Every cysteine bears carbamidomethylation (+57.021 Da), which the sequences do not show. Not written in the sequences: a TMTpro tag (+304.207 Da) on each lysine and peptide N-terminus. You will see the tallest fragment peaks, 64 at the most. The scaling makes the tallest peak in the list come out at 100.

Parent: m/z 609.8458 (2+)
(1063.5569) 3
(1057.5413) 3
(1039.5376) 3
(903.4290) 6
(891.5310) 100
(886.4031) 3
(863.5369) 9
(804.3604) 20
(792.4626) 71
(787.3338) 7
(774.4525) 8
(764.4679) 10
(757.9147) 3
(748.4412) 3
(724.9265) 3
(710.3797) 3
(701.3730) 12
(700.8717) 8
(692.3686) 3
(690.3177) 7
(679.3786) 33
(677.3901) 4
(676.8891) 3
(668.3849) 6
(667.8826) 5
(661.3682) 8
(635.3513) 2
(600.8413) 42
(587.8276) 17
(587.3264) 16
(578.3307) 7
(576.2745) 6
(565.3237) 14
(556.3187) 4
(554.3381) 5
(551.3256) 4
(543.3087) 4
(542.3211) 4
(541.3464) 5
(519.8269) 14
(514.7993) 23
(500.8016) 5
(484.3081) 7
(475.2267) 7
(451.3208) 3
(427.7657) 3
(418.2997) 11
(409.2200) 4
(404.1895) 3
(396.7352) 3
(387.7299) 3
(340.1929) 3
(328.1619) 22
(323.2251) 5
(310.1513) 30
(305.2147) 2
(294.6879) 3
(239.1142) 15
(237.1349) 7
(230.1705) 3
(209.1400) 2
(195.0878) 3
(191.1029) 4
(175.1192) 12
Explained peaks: y2 +TA (191.1029), y3 +H (328.1619), b1 +I (418.2997), b2 +C (578.3307), b3 +T (679.3786), b4 +L (792.4626), b5 +V (891.5310), b6²⁺ +H (514.7993), b7²⁺ +T (565.3237), y3-H2O (310.1513), y4-H2O (409.2200), b3-H2O (661.3682), b4-H2O (774.4525), b7-H2O²⁺ (556.3187), a4 (764.4679), a5 (863.5369), parent-H2O²⁺ (600.8413), int VH-CO (209.1400), int VH (237.1349), int HT (239.1142), whole tag (305.2147)
Top hit: ICTLVHTA
Chance of being right: 0.99
PTMs: only the fixed ones
Chemical formula: C47[13C]7H92N12[15N]2O15S
Calculated mass: 1217.6763 Da
Precursor error: +0.6 ppm
Intensity explained: 64%
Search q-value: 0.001
Protein match: Tenascin-R (Tnr, Q8BYI9)
Protein positions: 945-952
Observed mass: 1217.677 Da
Cleavage: one end was not made by the enzyme

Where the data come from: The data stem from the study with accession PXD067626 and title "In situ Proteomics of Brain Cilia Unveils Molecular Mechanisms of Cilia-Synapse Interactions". Sample: Mus musculus. Sample details: extract: streptavidin-enriched biotinylated proteins; fraction: fraction 7. Cleaved with trypsin. Tandem mass spectra were obtained by HCD.